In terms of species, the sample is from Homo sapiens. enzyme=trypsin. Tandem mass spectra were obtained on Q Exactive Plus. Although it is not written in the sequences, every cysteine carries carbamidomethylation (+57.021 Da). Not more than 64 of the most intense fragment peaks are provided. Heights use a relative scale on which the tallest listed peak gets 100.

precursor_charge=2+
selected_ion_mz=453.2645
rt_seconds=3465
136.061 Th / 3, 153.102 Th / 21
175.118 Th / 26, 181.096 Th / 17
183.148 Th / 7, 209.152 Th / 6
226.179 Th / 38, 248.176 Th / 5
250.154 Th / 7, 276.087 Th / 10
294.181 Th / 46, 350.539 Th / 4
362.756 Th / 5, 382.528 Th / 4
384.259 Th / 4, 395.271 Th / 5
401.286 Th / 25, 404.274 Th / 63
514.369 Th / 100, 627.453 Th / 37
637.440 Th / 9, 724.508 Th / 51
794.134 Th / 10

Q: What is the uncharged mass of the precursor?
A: M = (m/z − 1.00728) × 2 = 904.514 Da.

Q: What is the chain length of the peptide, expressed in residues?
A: 7 residues.

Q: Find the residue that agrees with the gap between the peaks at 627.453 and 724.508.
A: Taking the difference yields 97.055, in agreement with proline (P), residue mass 97.053.

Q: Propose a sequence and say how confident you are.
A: T[Phospho]PILLIR
Match confidence: 99%

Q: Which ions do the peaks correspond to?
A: 514.369 [y4], 404.274 [precursor-H3PO4++], 724.508 [y6], 294.181 [b3-H3PO4], 627.453 [y5], 175.118 [y1], 401.286 [y3], 181.096 [b2-H3PO4], 362.756 [y6++], 384.259 [y3-NH3]

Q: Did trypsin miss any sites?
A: None were missed.